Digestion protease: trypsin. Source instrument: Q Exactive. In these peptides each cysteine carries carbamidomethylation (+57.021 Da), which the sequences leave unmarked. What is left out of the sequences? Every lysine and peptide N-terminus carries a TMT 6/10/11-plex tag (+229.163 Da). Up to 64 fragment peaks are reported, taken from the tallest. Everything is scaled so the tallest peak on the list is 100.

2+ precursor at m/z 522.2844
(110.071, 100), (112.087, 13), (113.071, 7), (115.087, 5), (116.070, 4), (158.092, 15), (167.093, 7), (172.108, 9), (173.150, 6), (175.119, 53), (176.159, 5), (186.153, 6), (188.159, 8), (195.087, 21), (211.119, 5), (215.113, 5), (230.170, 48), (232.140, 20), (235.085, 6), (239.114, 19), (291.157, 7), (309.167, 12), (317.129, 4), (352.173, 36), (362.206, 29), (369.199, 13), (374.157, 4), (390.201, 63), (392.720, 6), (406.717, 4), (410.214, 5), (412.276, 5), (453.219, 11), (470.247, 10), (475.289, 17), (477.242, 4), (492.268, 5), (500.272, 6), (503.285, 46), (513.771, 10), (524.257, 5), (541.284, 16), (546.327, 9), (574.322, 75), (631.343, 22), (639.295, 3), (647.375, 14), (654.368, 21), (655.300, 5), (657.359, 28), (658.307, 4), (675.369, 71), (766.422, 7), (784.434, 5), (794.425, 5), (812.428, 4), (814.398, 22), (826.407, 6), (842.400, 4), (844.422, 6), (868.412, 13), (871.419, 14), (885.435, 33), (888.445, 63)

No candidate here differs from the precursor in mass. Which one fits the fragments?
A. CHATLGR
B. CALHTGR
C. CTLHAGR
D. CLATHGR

CLATHGR, listed as D.

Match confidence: 0.99
Ion assignments: immonium H 110.071 | immonium R-NH3 112.087 | y_1-NH3 158.092 | int(HG-CO) 167.093 | y_1 175.119 | int(HG) 195.087 | int(TH-CO) 211.119 | y_2-NH3 215.113 | intact tag 230.170 | y_2 232.140 | int(TH) 239.114 | y_3-NH3 352.173 | a_1 362.206 | y_3 369.199 | b_1 390.201 | b_5++ 406.717 | y_4-NH3 453.219 | y_4 470.247 | a_2 475.289 | b_2 503.285 | precursor-NH3++ 513.771 | y_5-NH3 524.257 | y_5 541.284 | a_3 546.327 | b_3 574.322 | a_4 647.375 | y_6 654.368 | b_4-H2O 657.359 | b_4 675.369 | a_5 784.434 | b_5-H2O 794.425 | b_5 812.428